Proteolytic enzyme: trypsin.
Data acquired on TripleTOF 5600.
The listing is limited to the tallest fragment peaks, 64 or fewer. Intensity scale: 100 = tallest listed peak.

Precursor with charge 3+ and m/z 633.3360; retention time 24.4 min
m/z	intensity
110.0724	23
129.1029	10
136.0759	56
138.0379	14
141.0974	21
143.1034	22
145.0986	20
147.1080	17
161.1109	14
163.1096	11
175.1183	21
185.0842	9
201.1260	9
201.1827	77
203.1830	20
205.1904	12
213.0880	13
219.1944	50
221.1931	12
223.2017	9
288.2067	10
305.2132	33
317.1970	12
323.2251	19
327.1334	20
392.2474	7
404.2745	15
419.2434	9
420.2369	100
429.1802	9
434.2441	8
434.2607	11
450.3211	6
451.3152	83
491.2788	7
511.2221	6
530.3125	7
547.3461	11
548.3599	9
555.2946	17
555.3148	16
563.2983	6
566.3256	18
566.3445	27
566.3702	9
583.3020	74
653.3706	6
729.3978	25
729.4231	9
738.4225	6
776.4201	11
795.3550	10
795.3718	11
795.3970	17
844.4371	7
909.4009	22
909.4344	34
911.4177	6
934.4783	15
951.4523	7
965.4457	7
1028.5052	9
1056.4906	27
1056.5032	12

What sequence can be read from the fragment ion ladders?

Converting the precursor at m/z 633.3360 (3+) to neutral mass gives 1896.986 Da.

For the y series, read from the C-terminus and start from water plus a proton (19.018):
y1 451.3152: +432.2974 = K(+304.21)
y2 566.3445: +115.0293 = D
y3 729.3978: +163.0533 = Y
Going from the last y ion to the whole peptide (MH+): 1168.60 = a gap of unknown composition

With a proton (1.007) as the starting point, the b ladder from the N-terminus reads:
b1 420.2369: +419.2296 = D with the terminal +304.21
b2 583.3020: +163.0651 = Y
b4 795.3718: +212.0698 = a gap (could be D + P, in either order)
b5 909.4344: +114.0626 = N
b6 1056.4906: +147.0562 = F

From b 1056.4906, y 729.3978 and the neutral mass: 113.11 = L/I

Partial sequence: (itraq8)-DY(212.0698 Da)NFLYDK(itraq8). L is written for L/I.

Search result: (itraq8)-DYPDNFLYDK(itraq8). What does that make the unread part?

212.0698: PD, 212.080 by calculation
Total: 1896.972 Da calculated, 1896.986 Da from the precursor.

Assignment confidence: highly likely
Peaks accounted for:
- immonium Y, 136.0759
- intact tag, 305.2132
- a1+, 392.2474
- b1+, 420.2369
- y1+, 451.3152
- a2+, 555.3148
- y2+, 566.3445
- b2+, 583.3020
- y3+, 729.3978
- b4+, 795.3718
- b5+, 909.4344
- b6+, 1056.4906